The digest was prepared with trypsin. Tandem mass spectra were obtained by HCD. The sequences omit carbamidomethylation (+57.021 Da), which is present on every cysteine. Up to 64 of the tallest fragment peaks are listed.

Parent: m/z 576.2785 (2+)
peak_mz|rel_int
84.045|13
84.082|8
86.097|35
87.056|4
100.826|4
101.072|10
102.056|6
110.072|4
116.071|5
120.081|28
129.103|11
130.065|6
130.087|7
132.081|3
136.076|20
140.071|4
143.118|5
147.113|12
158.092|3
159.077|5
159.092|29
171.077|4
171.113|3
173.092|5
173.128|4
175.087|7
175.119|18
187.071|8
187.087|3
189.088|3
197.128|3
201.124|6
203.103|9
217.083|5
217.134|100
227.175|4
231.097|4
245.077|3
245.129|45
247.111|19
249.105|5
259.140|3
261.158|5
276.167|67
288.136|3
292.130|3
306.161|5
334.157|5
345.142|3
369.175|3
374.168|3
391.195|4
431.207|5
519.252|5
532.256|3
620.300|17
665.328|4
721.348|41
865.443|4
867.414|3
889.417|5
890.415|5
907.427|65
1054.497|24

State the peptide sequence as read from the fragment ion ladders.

Precursor at m/z 576.2785 and 2+, hence neutral mass 1150.542 Da.

The y-ion series, read from the C-terminus, with a start of 19.018 (water plus a proton):
y1 175.119: +156.101 = R
y2 276.167: +101.048 = T
y3 391.195: +115.028 = D
y4 519.252: +128.057 = Q
y5 620.300: +101.048 = T
y6 721.348: +101.048 = T
y7 907.427: +186.079 = W
y8 1054.497: +147.070 = F
What is left from the last y ion to MH+: 97.05 = P

b series (read from the N-terminus; start 1.007, a proton):
b2 245.129: +244.122 = possibly F + P, or L/I + M (order not shown)
b3 431.207: +186.078 = W
b4 532.256: +101.049 = T

Peptide match PFWTTQDTR; calc. mass 1150.541 Da.

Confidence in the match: very strong
Annotation:
217.134 a2
276.167 y2
907.427 y7
245.129 b2
721.348 y6
159.092 immonium W
120.081 immonium F
1054.497 y8
175.119 y1
620.300 y5
84.045 immonium Q-NH3
101.072 immonium Q
203.103 TT internal
519.252 y4
890.415 y7-H2O M+1
217.083 DT internal
889.417 y7-H2O
306.161 FW-CO internal
431.207 b3
334.157 FW internal
391.195 y3
288.136 WT internal
158.092 y1-NH3
259.140 y2-NH3
189.088 DT-CO internal
345.142 TQD internal
374.168 y3-NH3
532.256 b4